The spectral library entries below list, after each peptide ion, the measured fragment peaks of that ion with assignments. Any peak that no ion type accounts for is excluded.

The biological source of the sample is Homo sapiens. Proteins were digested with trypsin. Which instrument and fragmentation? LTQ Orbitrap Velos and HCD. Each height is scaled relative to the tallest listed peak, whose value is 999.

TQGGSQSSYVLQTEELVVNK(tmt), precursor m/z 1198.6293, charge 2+
101.071,163 "imm Q"
136.076,211 "imm Y"
186.088,64 "int. QG"
198.088,192 "int. SQ-H2O"
202.083,66 "int. GGS"
212.103,122 "b2-H2O"
216.098,239 "int. SQ"
230.114,410 "b2"
230.171,999 "cleaved tag"
231.098,101 "int. TE"
242.150,101 "int. LQ"
251.103,92 "int. SY"
259.093,110 "int. EE"
263.139,69 "int. YV"
269.125,60 "b3-H2O"
285.120,154 "int. SQS-H2O"
287.135,85 "b3"
303.130,64 "int. SQS"
320.125,160 "int. SSY-H2O"
330.141,140 "int. QGGS"
338.135,97 "int. SSY"
342.130,72 "int. TEE-H2O"
344.157,57 "b4"
350.171,87 "int. SYV"
360.141,209 "int. TEE"
372.177,62 "int. EEL"
376.276,519 "y1"
413.178,94 "b5-H2O"
437.203,91 "int. SSYV"
473.225,111 "int. TEEL"
473.293,84 "y2-NH3"
488.200,88 "int. QTEE"
490.319,907 "y2"
589.388,771 "y3"
688.456,362 "y4"
801.540,169 "y5"
930.584,109 "y6"
1059.626,108 "y7"
1160.673,154 "y8"
1288.731,57 "y9"
1401.816,84 "y10"
Assignment confidence: almost certain, 99%